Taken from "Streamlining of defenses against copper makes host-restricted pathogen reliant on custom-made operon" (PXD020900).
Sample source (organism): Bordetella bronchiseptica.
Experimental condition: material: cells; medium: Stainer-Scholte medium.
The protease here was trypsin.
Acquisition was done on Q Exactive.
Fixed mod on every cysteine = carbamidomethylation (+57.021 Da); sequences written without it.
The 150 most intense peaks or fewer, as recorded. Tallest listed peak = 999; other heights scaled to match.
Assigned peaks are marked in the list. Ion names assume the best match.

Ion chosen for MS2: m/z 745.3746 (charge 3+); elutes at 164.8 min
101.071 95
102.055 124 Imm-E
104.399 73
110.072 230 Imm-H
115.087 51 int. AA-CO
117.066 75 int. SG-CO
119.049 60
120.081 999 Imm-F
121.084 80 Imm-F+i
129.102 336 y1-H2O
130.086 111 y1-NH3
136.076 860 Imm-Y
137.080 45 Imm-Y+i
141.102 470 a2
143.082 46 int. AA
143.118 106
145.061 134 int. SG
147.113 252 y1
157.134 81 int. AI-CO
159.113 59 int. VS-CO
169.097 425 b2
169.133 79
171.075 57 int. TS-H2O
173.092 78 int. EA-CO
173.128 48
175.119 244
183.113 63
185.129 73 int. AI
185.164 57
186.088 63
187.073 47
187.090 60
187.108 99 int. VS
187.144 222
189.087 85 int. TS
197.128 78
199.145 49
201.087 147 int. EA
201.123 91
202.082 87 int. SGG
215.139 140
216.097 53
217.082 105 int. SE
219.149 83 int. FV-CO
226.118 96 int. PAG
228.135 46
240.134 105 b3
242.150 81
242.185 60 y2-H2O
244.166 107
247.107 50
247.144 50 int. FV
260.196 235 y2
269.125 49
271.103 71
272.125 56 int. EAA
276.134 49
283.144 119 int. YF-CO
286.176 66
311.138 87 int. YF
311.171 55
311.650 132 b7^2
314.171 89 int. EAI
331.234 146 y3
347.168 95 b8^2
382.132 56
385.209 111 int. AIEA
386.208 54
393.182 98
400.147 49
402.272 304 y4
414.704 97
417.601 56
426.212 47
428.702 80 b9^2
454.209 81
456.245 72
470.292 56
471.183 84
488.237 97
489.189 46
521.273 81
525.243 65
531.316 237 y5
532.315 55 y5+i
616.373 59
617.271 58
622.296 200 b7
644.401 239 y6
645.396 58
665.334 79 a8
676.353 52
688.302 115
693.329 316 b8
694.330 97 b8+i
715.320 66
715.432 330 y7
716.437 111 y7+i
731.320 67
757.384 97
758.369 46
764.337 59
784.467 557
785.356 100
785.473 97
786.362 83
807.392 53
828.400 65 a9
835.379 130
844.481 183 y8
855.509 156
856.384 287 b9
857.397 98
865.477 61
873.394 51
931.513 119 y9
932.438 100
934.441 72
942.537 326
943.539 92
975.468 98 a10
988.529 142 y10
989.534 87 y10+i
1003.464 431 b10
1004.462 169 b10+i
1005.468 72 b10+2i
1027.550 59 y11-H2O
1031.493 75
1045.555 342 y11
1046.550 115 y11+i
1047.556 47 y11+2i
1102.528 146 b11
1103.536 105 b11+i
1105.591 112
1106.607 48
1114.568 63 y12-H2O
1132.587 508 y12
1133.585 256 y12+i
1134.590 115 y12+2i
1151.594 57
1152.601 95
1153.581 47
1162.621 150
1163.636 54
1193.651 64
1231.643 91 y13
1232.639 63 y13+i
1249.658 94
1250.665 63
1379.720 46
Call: APAGTSHAYFVSGGSEAIEAALK (firm, 99%)
Modified residues: none | Elemental formula: C99H152N26O33 | Monoisotopic mass: 2233.1015 Da | Error: +0.2 ppm | Share of listed intensity explained: 64% | Bond coverage: 18 of 22 | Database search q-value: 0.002 | From protein: Diaminobutyrate--2-oxoglutarate transaminase (BB3223, A0A0H3LQL3) | Protein positions: 88-110 | Protein's organism: Bordetella bronchiseptica | Precursor neutral mass: 2233.102 Da | Cleavage: one end was not made by the enzyme | Order not shown by the fragments: A1-P2, G4-H7